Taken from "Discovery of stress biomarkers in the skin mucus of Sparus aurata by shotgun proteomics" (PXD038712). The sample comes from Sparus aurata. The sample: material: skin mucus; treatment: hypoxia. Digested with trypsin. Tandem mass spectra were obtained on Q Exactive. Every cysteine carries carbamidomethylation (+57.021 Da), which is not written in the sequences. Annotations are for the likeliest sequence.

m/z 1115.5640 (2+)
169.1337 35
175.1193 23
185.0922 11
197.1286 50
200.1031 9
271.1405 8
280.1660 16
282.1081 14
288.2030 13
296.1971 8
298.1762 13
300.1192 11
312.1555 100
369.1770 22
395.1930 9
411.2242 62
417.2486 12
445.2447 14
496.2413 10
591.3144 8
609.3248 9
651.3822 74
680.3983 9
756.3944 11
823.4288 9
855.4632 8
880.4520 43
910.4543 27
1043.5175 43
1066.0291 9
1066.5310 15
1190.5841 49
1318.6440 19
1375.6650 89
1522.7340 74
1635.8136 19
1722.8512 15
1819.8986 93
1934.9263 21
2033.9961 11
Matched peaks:
169.1337: a2
175.1193: y1
185.0922: internal PS
197.1286: b2
280.1660: internal PSL-18
282.1081: internal DPS-18
288.2030: y2
296.1971: b3
298.1762: internal PSL
300.1192: internal DPS
312.1555: internal PVD
411.2242: b4
445.2447: internal PSLF
496.2413: internal PVDPS
609.3248: internal PVDPSL
651.3822: y5
823.4288: y7
855.4632: b8
880.4520: y8
910.4543: y16^2
1043.5175: y9
1066.0291: y19^2
1066.5310: y19^2 iso1
1190.5841: y10
1318.6440: y11
1375.6650: y12
1522.7340: y13
1635.8136: y14
1722.8512: y15
1819.8986: y16
1934.9263: y17
2033.9961: y18
Top hit: VPVDPSLFGQFYGGDSYIIR
Confidence in the match: 99%
PTMs: none; Elemental formula: C105H152N24O30; Calculated monoisotopic mass: 2229.1106 Da; Error: +1.3 ppm; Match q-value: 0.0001; Protein: Gelsolin (GSN, A0A671U3D8); Species: Sparus aurata